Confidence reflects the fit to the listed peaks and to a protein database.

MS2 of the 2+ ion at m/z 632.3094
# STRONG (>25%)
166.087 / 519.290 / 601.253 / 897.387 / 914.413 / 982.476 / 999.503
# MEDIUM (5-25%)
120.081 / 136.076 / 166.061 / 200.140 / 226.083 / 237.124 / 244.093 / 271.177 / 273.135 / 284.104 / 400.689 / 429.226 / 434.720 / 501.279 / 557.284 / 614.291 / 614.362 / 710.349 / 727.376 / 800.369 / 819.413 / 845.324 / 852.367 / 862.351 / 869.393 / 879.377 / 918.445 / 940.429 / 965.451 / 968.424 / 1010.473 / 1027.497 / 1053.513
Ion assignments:
| m/z | ion |
|---|---|
| 120.08 | imm F |
| 136.08 | imm Y |
| 166.09 | y1 |
| 237.12 | y2 |
| 273.14 | a2 |
| 400.69 | b6^2 |
| 429.23 | b3 |
| 557.28 | b4 |
| 800.37 | b6 |
| 897.39 | b7-NH3 |
| 914.41 | b7 |
| 999.50 | a8 |
| 1010.47 | b8-NH3 |
| 1027.50 | b8 |
Peptide matches: {"YHKQNENLAF": "very strong, 99%"}
Modified residues: none | Precursor mass error: -0.1 ppm | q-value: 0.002 | Species: Caenorhabditis elegans | Precursor neutral mass: 1262.604 Da

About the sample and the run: Species of origin: Caenorhabditis elegans. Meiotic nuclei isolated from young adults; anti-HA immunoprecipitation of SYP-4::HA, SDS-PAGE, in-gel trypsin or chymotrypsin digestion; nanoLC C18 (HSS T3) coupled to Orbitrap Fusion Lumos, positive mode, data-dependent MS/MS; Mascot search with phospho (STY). Conditions of this sample: strain: syp-4::ha(ie29); gfp::cosa-1(meIs8); genotype: HA-tagged SYP-4, GFP-tagged COSA-1; material: meiotic nuclei from germline; time: young adult (48 hours after L1); medium: peptone-enriched nematode growth medium with E. coli OP50; treatment: bait: anti-HA antibody (SYP-4::HA); extract: anti-HA immunoprecipitation, in-gel digestion. Cleavage enzyme: chymotrypsin.